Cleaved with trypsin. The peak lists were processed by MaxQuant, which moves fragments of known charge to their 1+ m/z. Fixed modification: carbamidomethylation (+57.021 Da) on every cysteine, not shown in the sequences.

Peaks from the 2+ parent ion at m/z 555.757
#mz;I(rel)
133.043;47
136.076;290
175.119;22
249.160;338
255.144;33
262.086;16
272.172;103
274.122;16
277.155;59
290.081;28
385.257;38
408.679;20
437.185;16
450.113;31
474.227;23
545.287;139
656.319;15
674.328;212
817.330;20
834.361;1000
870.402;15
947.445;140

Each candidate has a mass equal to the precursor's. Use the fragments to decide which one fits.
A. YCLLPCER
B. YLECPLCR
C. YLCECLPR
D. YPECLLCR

C = YLCECLPR. How many b and y ions match? 5 for A, 6 for B, 10 for C and 3 for D.

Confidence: 99%
Identified fragments:
834.361: y6
249.160: a2
136.076: immonium Y
674.328: y5
947.445: y7
545.287: y4
272.172: y2
277.155: b2
133.043: immonium C(cam)
385.257: y3
255.144: y2-NH3
450.113: int. CEC
290.081: int. CE
474.227: y7++
175.119: y1
408.679: y6-H2O++
817.330: y6-NH3
437.185: b3
274.122: int. LC
262.086: int. CE-CO
656.319: y5-H2O